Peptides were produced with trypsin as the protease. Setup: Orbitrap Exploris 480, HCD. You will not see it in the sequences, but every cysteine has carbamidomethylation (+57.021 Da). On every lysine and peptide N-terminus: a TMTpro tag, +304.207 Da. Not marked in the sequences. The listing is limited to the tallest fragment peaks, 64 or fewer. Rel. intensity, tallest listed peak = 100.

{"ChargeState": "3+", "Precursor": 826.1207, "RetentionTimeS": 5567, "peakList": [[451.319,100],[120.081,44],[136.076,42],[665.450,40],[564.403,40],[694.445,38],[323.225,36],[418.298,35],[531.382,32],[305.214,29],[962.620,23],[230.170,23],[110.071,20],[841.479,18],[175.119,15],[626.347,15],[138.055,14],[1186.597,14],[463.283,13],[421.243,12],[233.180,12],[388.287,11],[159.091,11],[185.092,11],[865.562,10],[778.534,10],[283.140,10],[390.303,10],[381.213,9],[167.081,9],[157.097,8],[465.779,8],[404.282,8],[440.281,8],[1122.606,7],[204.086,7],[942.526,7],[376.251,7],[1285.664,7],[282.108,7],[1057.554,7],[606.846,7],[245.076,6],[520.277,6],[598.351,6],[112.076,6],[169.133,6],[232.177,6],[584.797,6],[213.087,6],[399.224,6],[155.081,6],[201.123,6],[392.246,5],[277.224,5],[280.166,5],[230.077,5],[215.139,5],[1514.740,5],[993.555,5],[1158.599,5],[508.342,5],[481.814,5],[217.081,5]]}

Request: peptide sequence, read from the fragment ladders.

Precursor m/z 826.1207, charge 3+, neutral mass 2475.340 Da.

y series, C-terminal residue first, counted from water plus a proton (19.018):
y1 451.319: +432.301 = K(+304.21)
y2 564.403: +113.084 = L/I
y3 665.450: +101.047 = T
y4 778.534: +113.084 = L/I
y5 865.562: +87.028 = S
y6 962.620: +97.058 = P
From the end of the y ladder to the whole peptide (MH+): 1513.73 = a gap that this step does not resolve

b ladder, read from the N-terminal end, beginning with a proton (1.007):
b1 418.298: +417.291 = L/I with the terminal +304.21
b2 531.382: +113.084 = L/I
b3 694.445: +163.063 = Y
b4 841.479: +147.034 = M(+15.99)
b5 942.526: +101.047 = T
b6 1057.554: +115.028 = D
b7 1186.597: +129.043 = E
b8 1285.664: +99.067 = V
b10 1514.740: +229.076 = a gap that fits D + N (order open)

These steps get as far as LLYM[Oxidation]TDEV{229.076}PSLTLK, leaving the gaps open. Mass does not tell L from I, so L stands for either.

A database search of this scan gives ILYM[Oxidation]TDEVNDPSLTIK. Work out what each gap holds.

ND weighs 229.070, for the gap of 229.076.
Its calculated mass is 2475.343 Da, and the precursor gives 2475.340.

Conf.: high, 99%
Matched peaks: [(136.076, "Y immonium"), (157.097, "PS-CO internal"), (167.081, "PS-H2O internal"), (185.092, "PS internal"), (201.123, "SL internal"), (213.087, "DP internal"), (215.139, "LT internal"), (217.081, "TD internal"), (230.077, "ND internal"), (245.076, "DE internal"), (305.214, "whole tag"), (390.303, "a1+"), (399.224, "PSLT internal"), (418.298, "b1+"), (451.319, "y1+"), (481.814, "y6++"), (531.382, "b2+"), (564.403, "y2+"), (665.450, "y3+"), (694.445, "b3+"), (778.534, "y4+"), (841.479, "b4+"), (865.562, "y5+"), (942.526, "b5+"), (962.620, "y6+"), (993.555, "b6-CH4SO+"), (1057.554, "b6+"), (1122.606, "b7-CH4SO+"), (1158.599, "a7+"), (1186.597, "b7+"), (1285.664, "b8+"), (1514.740, "b10+")]